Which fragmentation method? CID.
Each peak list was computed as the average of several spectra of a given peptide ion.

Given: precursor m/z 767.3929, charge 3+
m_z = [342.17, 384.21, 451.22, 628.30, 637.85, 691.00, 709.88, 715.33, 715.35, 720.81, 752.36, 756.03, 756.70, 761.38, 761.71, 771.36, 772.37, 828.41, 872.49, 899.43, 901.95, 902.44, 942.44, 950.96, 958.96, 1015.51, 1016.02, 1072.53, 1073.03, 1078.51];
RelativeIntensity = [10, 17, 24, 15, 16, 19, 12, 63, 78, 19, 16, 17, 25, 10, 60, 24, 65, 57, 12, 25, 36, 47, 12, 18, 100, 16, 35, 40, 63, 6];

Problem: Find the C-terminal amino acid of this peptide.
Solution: R (arginine).

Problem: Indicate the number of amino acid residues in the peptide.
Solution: It has 19 residues.

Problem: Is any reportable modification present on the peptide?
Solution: None.

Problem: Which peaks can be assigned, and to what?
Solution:
* 771.36 = y6
* 899.43 = y7 +Q
* 715.33 = y11++
* 828.41 = y13++ +LL
* 901.95 = y14++ +F
* 958.96 = y15++ +N
* 1015.51 = y16++ +L
* 1072.53 = y17++ +N
* 715.35 = y17+++
* 384.21 = b4
* 950.96 = b16++
* 628.30 = b6-NH3
* 942.44 = b16-NH3++
* 761.38 = p-H2O+++
* 761.71 = p-NH3+++
* 902.44 = y14++ isotope
* 1016.02 = y16++ isotope
* 1073.03 = y17++ isotope

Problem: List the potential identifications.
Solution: GVNLNFLLHQHQQQNEPQR - 99%